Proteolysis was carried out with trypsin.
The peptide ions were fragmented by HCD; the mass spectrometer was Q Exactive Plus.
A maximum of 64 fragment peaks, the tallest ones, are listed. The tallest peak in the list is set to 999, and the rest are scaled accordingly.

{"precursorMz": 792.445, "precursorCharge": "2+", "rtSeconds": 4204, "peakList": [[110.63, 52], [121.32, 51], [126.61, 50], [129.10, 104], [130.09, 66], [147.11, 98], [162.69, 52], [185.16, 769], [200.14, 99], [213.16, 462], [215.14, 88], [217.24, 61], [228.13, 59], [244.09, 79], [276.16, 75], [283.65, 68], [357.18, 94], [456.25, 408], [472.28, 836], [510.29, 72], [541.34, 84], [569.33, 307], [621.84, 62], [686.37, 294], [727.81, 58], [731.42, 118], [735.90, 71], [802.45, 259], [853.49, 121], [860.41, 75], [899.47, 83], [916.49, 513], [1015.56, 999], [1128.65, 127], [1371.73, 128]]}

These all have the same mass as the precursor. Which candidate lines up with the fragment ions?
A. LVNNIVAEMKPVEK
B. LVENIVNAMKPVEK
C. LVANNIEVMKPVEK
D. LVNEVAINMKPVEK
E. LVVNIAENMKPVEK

LVENIVNAMKPVEK, listed as B.

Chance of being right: 99%
Marked peaks:
- 129.10: y1-H2O
- 130.09: y1-NH3
- 147.11: y1
- 185.16: a2
- 200.14: int. NI-CO
- 213.16: b2
- 228.13: int. NI
- 244.09: int. EN
- 276.16: y2
- 357.18: int. ENI
- 456.25: b4
- 472.28: y4
- 569.33: b5
- 621.84: y11++
- 686.37: y12++
- 731.42: y6
- 735.90: y13++
- 802.45: y7
- 853.49: b8
- 899.47: y8-NH3
- 916.49: y8
- 1015.56: y9
- 1128.65: y10
- 1371.73: y12